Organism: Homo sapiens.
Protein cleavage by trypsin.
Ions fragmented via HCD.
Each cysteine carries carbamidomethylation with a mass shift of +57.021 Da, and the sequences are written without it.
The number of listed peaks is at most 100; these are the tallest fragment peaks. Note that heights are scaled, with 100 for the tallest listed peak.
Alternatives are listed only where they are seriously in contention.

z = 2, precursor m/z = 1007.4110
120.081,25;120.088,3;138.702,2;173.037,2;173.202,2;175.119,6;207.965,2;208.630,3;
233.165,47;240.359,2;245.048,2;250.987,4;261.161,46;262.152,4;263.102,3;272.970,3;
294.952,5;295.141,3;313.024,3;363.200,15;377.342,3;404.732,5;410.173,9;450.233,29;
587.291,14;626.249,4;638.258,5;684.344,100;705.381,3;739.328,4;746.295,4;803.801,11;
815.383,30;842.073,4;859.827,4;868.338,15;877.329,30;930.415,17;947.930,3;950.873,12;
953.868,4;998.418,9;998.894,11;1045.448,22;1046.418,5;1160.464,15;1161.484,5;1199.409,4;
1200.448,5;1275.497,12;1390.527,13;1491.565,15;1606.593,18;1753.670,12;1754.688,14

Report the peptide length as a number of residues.
Its length is 17 residues.

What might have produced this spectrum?
IFFDTDDDDDMPHSTSR, 99%

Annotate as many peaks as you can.
175.119 = y1, 262.152 = y2, 363.200 = y3, 450.233 = y4, 587.291 = y5, 684.344 = y6, 815.383 = y7, 930.415 = y8, 1045.448 = y9, 1160.464 = y10, 1275.497 = y11, 638.258 = y11^2+, 1390.527 = y12, 1491.565 = y13, 746.295 = y13^2+, 1606.593 = y14, 803.801 = y14^2+, 1753.670 = y15, 877.329 = y15^2+, 950.873 = y16^2+, 261.161 = b2, 739.328 = b6, 868.338 = y15-H2O^2+, 233.165 = a2, 998.418 = parent-H2O^2+, 998.894 = parent-NH3^2+, 263.102 = int(FD), 410.173 = int(FFD), 120.081 = F immonium, 1754.688 = y15 isotope

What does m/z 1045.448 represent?
The identity of the m/z 1045.448 peak is y9: the last 9 residues (DDMPHSTSR), charge 1+.

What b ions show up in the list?
b2 and b6.

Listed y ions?
y1, y2, y3, y4, y5, y6, y7, y8, y9, y10, y11, y12, y13, y14, y15 and y16.